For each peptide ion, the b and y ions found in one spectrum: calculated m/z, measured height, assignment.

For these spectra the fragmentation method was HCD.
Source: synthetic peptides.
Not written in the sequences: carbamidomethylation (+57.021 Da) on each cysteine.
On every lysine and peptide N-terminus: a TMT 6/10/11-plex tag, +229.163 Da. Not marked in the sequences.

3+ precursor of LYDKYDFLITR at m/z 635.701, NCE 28
```
#1 628.850(1.00) b6++
#2 621.345(0.52) b3
#3 642.879(0.49) y8++
#4 649.403(0.47) y5
#5 175.119(0.32) y1
#6 758.926(0.16) b8++
#7 702.384(0.15) b7++
#8 815.468(0.13) b9++
#9 865.992(0.10) b10++
#10 343.254(0.09) b1
#11 781.924(0.09) y10++
#12 489.805(0.07) b4++
#13 276.167(0.04) y2
#14 571.337(0.04) b5++
#15 506.318(0.03) b2
#16 389.251(0.02) y3
#17 502.335(0.02) y4
```

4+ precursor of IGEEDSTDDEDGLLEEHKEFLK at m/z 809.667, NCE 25
```
#1 815.982(1.00) y9++
#2 759.440(0.99) y8++
#3 601.026(0.57) y11+++
#4 376.276(0.41) y1
#5 867.413(0.41) b19+++
#6 901.035(0.39) y11++
#7 958.548(0.36) y12++
#8 630.397(0.34) y6++
#9 773.388(0.33) b5
#10 824.399(0.31) b18+++
#11 694.919(0.29) y7++
#12 420.601(0.25) y6+++
#13 1138.097(0.25) y15++
#14 1080.583(0.23) y14++
#15 1492.612(0.23) b12
#16 1076.495(0.22) b8
#17 489.360(0.21) y2
#18 916.436(0.21) b20+++
#19 561.868(0.20) y5++
#20 544.324(0.18) y9+++
#21 682.382(0.18) y13+++
#22 343.254(0.17) b1
#23 860.420(0.17) b6
#24 872.524(0.17) y10++
#25 529.318(0.16) b3
#26 1191.521(0.16) b9
#27 1320.564(0.15) b10
#28 1023.070(0.14) y13++
#29 639.368(0.13) y12+++
#30 961.468(0.13) b7
#31 658.361(0.12) b4
#32 821.760(0.12) y17+++
#33 506.629(0.11) y8+++
#34 720.724(0.10) y14+++
#35 463.615(0.09) y7+++
```

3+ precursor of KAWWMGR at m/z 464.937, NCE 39
```
#1 422.776(1.00) b3++
#2 175.119(0.84) y1
#3 515.816(0.74) b4++
#4 294.218(0.39) b1++
#5 329.736(0.39) b2++
#6 549.260(0.37) y4
#7 581.336(0.24) b5++
#8 806.377(0.24) y6
#9 609.847(0.23) b6++
#10 363.181(0.21) y3
#11 232.140(0.18) y2
#12 587.428(0.05) b1
```

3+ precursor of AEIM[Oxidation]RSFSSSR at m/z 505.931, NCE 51
```
#1 430.250(1.00) b2
#2 175.119(0.57) y1
#3 301.207(0.49) b1
#4 436.215(0.29) y4
#5 670.315(0.26) y6
#6 543.334(0.24) b3
#7 583.283(0.19) y5
#8 349.183(0.14) y3
#9 262.151(0.11) y2
#10 292.145(0.04) y5++
#11 413.712(0.04) y7++
```

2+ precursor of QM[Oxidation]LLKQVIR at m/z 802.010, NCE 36
```
#1 175.119(1.00) y1
#2 358.229(0.79) b1
#3 1098.756(0.38) y7
#4 985.672(0.29) y6
#5 872.588(0.25) y5
#6 515.330(0.17) y4
#7 658.412(0.17) b7++
#8 288.203(0.12) y2
#9 505.264(0.12) b2
#10 387.271(0.08) y3
#11 549.882(0.08) y7++
#12 608.878(0.08) b6++
#13 714.954(0.08) b8++
#14 1245.791(0.08) y8
#15 1315.817(0.08) b7
#16 1428.901(0.08) b8
#17 493.340(0.04) y6++
#18 618.348(0.04) b3
#19 1216.749(0.04) b6
```

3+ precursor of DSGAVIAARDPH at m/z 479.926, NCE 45
```
#1 156.077(1.00) y1
#2 560.288(0.91) b4
#3 489.251(0.56) b3
#4 253.130(0.43) y2
#5 659.356(0.38) b5
#6 666.332(0.15) y6
#7 345.197(0.14) b1
#8 432.229(0.13) b2
#9 535.811(0.08) b9++
#10 772.440(0.08) b6
#11 593.325(0.06) b10++
#12 595.295(0.06) y5
#13 779.416(0.06) y7
#14 843.477(0.05) b7
#15 368.156(0.02) y3
#16 914.514(0.02) b8
#17 524.258(0.01) y4
```

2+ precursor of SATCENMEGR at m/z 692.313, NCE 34
```
#1 232.140(1.00) y2
#2 892.403(0.47) b6
#3 778.360(0.42) b5
#4 1152.486(0.41) b8
#5 606.266(0.35) y5
#6 175.119(0.30) y1
#7 317.202(0.29) b1
#8 388.239(0.24) b2
#9 1067.424(0.24) y9
#10 489.287(0.21) b3
#11 1023.444(0.21) b7
#12 649.318(0.20) b4
#13 1209.508(0.18) b9
#14 996.387(0.17) y8
#15 895.340(0.11) y7
#16 735.309(0.08) y6
#17 361.183(0.07) y3
#18 492.223(0.06) y4
```

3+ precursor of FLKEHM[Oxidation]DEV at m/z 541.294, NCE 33
```
#1 557.345(1.00) b5++
#2 488.815(0.81) b4++
#3 424.294(0.14) b3++
#4 688.376(0.09) b7++
#5 630.862(0.08) b6++
#6 752.897(0.05) b8++
#7 118.086(0.04) y1
#8 509.191(0.04) y4
#9 247.129(0.03) y2
#10 362.156(0.03) y3
#11 377.239(0.03) b1
#12 490.323(0.01) b2
#13 646.250(0.01) y5
```

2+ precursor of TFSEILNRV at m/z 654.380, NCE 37
```
#1 694.361(1.00) b4
#2 807.445(0.76) b5
#3 595.840(0.42) b8++
#4 331.218(0.38) b1
#5 614.398(0.30) y5
#6 977.541(0.27) y8
#7 920.529(0.25) b6
#8 830.473(0.16) y7
#9 478.286(0.15) b2
#10 565.318(0.15) b3
#11 1034.572(0.15) b7
#12 274.187(0.08) y2
#13 501.314(0.08) y4
#14 743.441(0.07) y6
#15 388.230(0.06) y3
```

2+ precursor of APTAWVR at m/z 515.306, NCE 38
```
#1 175.119(1.00) y1
#2 570.345(0.79) b4
#3 301.207(0.75) b1
#4 729.404(0.65) y6
#5 756.424(0.46) b5
#6 499.308(0.13) b3
#7 855.493(0.12) b6
#8 274.187(0.07) y2
#9 531.304(0.06) y4
#10 460.267(0.04) y3
#11 632.352(0.04) y5
#12 365.206(0.03) y6++
```